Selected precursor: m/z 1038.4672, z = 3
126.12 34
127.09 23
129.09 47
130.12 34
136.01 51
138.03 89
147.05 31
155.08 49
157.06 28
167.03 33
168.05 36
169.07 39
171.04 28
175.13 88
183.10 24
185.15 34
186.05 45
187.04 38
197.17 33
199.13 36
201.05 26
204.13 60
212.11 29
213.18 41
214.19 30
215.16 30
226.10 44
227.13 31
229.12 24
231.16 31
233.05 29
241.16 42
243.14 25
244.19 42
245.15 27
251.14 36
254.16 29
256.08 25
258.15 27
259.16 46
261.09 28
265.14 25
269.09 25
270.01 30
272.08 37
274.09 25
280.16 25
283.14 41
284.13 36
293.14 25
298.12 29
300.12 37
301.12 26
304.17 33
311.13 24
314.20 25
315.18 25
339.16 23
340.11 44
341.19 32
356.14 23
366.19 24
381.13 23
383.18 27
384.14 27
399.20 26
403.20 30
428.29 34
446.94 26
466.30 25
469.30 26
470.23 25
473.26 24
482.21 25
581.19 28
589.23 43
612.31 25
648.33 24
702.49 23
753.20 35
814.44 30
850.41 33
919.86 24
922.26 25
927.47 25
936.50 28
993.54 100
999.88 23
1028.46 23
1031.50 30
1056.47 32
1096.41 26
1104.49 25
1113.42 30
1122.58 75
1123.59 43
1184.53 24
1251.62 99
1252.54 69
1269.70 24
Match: EEGAS(ph)RDSLEGVGQGGPGVEEGSFIWVER
How sure: 50%
Runners-up: EEGASRDS(ph)LEGVGQGGPGVEEGSFIWVER (45%)
Protein match: Paralemmin-3 (Palm3, A2TJV2)
Location: 328-356
Protein's organism: Mus musculus
Observed mass: 3112.380 Da
Matched peaks, assuming the first: 993.54 = y8 | 1251.62 = y10 | 175.13 = y1 | 1122.58 = y9 | 1252.54 = y10 13C | 259.16 = b2 | 589.23 = y4 | 1123.59 = y9 13C | 304.17 = y2 | 1056.47 = b10-H3PO4 | 231.16 = a2 | 403.20 = y3 | 814.44 = b8-H3PO4 | 298.12 = b3-H2O | 936.50 = y7 | 612.31 = b6-H3PO4 | 927.47 = b9-H3PO4 | 702.49 = y5

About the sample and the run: Species: Mus musculus. Recorded on Orbitrap Fusion Lumos. Fragments were measured at unit resolution, so match them within 0.5 m/z.